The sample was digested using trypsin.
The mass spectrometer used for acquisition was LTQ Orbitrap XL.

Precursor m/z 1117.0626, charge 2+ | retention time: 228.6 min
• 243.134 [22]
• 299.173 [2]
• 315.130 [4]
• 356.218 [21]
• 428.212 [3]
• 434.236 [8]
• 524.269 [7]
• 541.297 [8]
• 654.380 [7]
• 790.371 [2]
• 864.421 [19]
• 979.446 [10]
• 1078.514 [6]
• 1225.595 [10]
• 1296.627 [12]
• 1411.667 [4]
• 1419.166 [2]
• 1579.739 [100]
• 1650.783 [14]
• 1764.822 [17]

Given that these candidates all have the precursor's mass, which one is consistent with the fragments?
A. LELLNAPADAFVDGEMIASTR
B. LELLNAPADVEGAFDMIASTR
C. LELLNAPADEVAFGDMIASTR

Option A. Totals of matched b and y ions: 14 for A, 10 for B and 10 for C.

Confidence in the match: 99%
Peaks accounted for:
y15	1579.739
b2	243.134
b3	356.218
y8	864.421
y17	1764.822
y16	1650.783
y12	1296.627
y11	1225.595
y9	979.446
y4	434.236
b6	654.380
y10	1078.514
y13	1411.667
int(LNA)	299.173
y15^2+	790.371